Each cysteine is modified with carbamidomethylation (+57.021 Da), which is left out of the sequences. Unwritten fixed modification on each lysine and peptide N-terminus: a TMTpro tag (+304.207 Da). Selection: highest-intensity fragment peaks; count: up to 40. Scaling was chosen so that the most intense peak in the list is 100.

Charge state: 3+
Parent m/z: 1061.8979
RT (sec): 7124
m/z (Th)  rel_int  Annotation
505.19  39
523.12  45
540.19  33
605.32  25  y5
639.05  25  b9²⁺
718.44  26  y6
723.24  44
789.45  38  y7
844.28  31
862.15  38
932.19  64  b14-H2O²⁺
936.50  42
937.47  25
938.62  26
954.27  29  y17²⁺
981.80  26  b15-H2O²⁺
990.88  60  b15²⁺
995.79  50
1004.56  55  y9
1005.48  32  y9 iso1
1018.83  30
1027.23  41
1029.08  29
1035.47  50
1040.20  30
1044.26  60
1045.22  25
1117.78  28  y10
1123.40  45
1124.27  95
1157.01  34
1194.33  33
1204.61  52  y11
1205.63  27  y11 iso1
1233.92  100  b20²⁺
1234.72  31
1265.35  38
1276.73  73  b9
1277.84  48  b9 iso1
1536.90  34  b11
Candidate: DLGM[+15.9949]VVDLIFLNTEVSLSQALEDVSR [90%]
Precursor mass error: +0.4 ppm
Backbone bonds with an ion: 8 of 25
Source protein: Nuclear receptor coactivator 5 (NCOA5, Q9HCD5)
Residues: 222-247
Taxon: Homo sapiens
Precursor neutral mass: 3182.672 Da

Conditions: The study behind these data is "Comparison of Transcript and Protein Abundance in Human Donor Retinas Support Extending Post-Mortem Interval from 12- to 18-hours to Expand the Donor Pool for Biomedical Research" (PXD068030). Sample source (organism): Homo sapiens. Recorded for this sample: material: retina (macular punch inferior to fovea); mixed in multiplex: post-mortem interval 12 h and 18 h, 7 donors; fraction: high pH fraction 33% acetonitrile. Protease used: trypsin. Acquired on Orbitrap Eclipse with CID. Fragments were measured at unit resolution, so match them within 0.5 m/z.